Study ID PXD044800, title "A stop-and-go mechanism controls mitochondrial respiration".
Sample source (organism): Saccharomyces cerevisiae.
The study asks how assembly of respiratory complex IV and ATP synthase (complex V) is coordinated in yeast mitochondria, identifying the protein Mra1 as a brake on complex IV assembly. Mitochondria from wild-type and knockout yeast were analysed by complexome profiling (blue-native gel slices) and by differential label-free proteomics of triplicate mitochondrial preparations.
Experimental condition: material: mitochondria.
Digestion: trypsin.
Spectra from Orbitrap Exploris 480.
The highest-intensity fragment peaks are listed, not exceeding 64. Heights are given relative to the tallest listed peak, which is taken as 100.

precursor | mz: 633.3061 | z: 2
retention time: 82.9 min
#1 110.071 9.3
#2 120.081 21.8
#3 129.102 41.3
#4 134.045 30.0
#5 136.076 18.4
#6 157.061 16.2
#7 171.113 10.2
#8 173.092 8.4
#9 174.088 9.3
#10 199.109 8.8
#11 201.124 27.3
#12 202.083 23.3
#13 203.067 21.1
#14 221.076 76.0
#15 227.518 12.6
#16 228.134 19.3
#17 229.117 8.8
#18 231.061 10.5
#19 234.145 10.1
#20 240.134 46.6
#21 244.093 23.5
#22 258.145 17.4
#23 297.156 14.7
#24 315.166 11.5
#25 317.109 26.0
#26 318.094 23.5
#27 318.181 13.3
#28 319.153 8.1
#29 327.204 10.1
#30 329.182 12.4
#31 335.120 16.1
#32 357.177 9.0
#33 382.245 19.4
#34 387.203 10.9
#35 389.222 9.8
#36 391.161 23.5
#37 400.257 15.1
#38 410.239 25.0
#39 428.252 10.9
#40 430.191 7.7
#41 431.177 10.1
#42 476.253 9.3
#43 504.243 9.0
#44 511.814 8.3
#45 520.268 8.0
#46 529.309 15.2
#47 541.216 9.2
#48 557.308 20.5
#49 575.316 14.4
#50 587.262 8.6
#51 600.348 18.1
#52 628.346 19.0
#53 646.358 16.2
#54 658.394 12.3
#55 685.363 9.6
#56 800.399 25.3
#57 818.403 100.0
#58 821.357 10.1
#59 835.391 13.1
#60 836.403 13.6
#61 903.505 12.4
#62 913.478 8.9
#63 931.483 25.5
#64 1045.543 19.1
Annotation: 134.045 is y1+ +D, 221.076 is y2+ +S, 335.120 is y3+ +N, 258.145 is b2+ +EK, 315.166 is b3+ +G, 428.252 is b4+ +I, 575.316 is b5+ +F, 646.358 is b6+ +A, 818.403 is b8+ +GD, 931.483 is b9+ +I, 1045.543 is b10+ +N, 203.067 is y2-H2O+, 317.109 is y3-H2O+, 318.094 is y3-NH3+, 430.191 is y4-H2O+, 431.177 is y4-NH3+, 240.134 is b2-H2O+, 297.156 is b3-H2O+, 410.239 is b4-H2O+, 557.308 is b5-H2O+, 628.346 is b6-H2O+, 685.363 is b7-H2O+, 800.399 is b8-H2O+, 913.478 is b9-H2O+, 400.257 is a4+, 171.113 is int. GI, 174.088 is int. NS-CO, 201.124 is int. DI-CO, 202.083 is int. NS, 228.134 is int. IN, 229.117 is int. DI, 244.093 is int. AGD, 318.181 is int. GIF, 357.177 is int. AGDI, 391.161 is int. FAGD, 120.081 is F immonium
Putative peptide: EKGIFAGDINSD (99%)
PTMs: none
Calculated mass: 1264.5935 Da
Error: +3.2 ppm
Bond coverage: 9 of 11
Precursor neutral mass: 1264.598 Da
Order not shown by the fragments: E1-K2, G7-D8